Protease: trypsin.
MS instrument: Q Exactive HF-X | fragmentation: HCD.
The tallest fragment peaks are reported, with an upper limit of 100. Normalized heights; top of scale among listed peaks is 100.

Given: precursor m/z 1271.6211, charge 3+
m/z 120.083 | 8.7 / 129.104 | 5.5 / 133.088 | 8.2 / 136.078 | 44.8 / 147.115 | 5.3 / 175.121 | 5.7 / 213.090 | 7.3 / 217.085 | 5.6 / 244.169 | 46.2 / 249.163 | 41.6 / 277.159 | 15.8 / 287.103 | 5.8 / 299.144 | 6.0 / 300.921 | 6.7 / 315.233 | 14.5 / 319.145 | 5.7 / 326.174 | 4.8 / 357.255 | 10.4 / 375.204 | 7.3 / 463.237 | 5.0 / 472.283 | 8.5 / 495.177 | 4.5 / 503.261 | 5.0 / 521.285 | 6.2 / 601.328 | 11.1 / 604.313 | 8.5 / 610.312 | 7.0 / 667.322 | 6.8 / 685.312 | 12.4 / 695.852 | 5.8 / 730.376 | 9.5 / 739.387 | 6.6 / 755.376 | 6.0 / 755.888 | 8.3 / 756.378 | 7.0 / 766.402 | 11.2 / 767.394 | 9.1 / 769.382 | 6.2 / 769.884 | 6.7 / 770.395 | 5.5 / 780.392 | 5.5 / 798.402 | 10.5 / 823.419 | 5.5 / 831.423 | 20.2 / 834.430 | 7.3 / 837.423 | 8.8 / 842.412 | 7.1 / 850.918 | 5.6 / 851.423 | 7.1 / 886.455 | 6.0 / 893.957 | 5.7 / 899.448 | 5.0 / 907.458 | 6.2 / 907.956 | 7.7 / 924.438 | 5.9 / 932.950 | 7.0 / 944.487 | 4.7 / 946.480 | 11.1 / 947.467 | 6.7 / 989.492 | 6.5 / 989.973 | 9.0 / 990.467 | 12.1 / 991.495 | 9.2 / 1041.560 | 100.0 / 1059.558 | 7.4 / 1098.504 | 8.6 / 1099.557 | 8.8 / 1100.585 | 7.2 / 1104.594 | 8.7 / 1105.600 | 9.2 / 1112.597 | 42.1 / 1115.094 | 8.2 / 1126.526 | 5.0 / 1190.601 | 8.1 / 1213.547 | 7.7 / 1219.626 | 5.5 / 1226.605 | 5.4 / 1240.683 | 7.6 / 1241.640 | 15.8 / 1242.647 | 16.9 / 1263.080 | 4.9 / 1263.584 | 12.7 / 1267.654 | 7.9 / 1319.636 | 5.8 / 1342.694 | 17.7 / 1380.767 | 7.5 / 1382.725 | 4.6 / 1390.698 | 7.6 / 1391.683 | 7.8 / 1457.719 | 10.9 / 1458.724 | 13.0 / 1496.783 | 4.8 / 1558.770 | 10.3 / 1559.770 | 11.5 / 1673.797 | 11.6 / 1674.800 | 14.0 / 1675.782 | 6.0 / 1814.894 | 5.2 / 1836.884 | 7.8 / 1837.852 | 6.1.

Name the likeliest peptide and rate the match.
LYPDIHFGVGPAIDNGFYYDTDTEAPITEEDLPK
Reliability: 99%
Also possible: none

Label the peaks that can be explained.
immonium F 120.083 | y1-H2O+ 129.104 | immonium Y 136.078 | y1+ 147.115 | internal PD 213.090 | internal DT 217.085 | y2+ 244.169 | a2+ 249.163 | b2+ 277.159 | internal DNG 287.103 | internal NGF 319.145 | internal PDI 326.174 | y3+ 357.255 | b8-H2O++ 463.237 | y4+ 472.283 | internal YDTD 495.177 | y9++ 521.285 | y5+ 601.328 | internal PITEED 685.312 | y6+ 730.376 | b6+ 739.387 | y7+ 831.423 | b7+ 886.455 | b17++ 907.458 | b17++ 13C 907.956 | y9+ 1041.560 | y10+ 1112.597 | y11+ 1241.640 | y11+ 13C 1242.647 | b12+ 1267.654 | y12+ 1342.694 | y13+ 1457.719 | y13+ 13C 1458.724 | y14+ 1558.770 | y14+ 13C 1559.770 | y15+ 1673.797 | y15+ 13C 1674.800

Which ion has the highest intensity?
The peak at m/z 1041.560 is the ion y9+, which here means the last 9 residues (PITEEDLPK), charge 1+.

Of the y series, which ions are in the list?
y1, y2, y3, y4, y5, y6, y7, y9, y10, y11, y12, y13, y14 and y15.